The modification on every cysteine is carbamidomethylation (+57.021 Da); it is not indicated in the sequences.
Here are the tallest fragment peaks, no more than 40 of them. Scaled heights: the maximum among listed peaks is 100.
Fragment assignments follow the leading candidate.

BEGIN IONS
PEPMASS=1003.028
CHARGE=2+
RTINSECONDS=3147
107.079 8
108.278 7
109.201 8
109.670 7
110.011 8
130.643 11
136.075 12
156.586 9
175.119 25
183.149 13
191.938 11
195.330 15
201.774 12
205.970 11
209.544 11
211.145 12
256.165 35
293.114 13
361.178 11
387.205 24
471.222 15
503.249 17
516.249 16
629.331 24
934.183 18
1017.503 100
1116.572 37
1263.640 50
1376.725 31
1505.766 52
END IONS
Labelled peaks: 175.119: y1 +R, 1017.503: y8, 1116.572: y9 +V, 1263.640: y10 +F, 1376.725: y11 +L, 1505.766: y12 +E, 256.165: b3 +IAA, 387.205: b4 +M, 629.331: b6 +IE
Suggested sequence: IAAMIELFVPEDELMKR
Chance of being right: 0.99
Bonds covered: 8 of 16; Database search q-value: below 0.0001; From protein: Adenylate kinase (adk, A0A0H5B5V6); Position in protein: 109-125; Species: Prevotella intermedia; Neutral mass: 2004.041 Da

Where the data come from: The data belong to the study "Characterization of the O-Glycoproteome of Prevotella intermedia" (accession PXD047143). Sample source (organism): Prevotella intermedia ATCC 25611 = DSM 20706. Experimental condition: strain: ATCC 25611. Peptides were generated by digestion with trypsin. The peptides were measured on Orbitrap Fusion Lumos.